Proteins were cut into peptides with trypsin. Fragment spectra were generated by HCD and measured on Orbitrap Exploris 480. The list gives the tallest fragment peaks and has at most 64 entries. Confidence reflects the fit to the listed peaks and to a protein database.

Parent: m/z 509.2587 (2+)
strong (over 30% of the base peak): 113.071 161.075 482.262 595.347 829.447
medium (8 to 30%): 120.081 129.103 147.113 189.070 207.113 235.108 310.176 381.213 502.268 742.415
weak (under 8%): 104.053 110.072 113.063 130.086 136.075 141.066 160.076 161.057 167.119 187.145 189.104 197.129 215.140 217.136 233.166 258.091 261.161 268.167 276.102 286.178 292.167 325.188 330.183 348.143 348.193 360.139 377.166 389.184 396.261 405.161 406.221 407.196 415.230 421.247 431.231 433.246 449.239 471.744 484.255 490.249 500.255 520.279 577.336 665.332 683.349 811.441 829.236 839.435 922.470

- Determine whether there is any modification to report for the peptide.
  Modifications to report: none.

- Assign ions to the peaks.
  147.113 = y1 +K, 310.176 = y2 +Y, 381.213 = y3 +A, 482.262 = y4 +T, 595.347 = y5 +I, 742.415 = y6 +F, 829.447 = y7 +S, 415.230 = y7^2, 189.070 = b2 +GM, 276.102 = b3 +S, 129.103 = y1-18, 130.086 = y1-17, 292.167 = y2-18, 577.336 = y5-18, 811.441 = y7-18, 406.221 = y7-18^2, 471.744 = y8-18^2, 258.091 = b3-18, 405.161 = b4-18, 161.075 = a2, 500.255 = p-18^2, 187.145 = int. IT-28, 197.129 = int. IT-18, 207.113 = int. SF-28, 215.140 = int. IT, 233.166 = int. FI-28, 235.108 = int. SF, 261.161 = int. FI, 268.167 = int. ITA-18, 286.178 = int. ITA, 330.183 = int. SFI-18, 348.193 = int. SFI, 433.246 = int. FITA, 449.239 = int. SFIT, 104.053 = immonium M, 120.081 = immonium F, 136.075 = immonium Y

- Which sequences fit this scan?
  GMSFITAYK (high, 99%)

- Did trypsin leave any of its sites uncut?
  The peptide contains none.

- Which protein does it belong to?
  Methyl-coenzyme M reductase subunit alpha (mcrA, Q6LWZ5, Methanococcus maripaludis), residues 236 to 244.

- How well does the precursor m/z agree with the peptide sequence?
  theoretical_mz=509.2573; error=+2.7 ppm.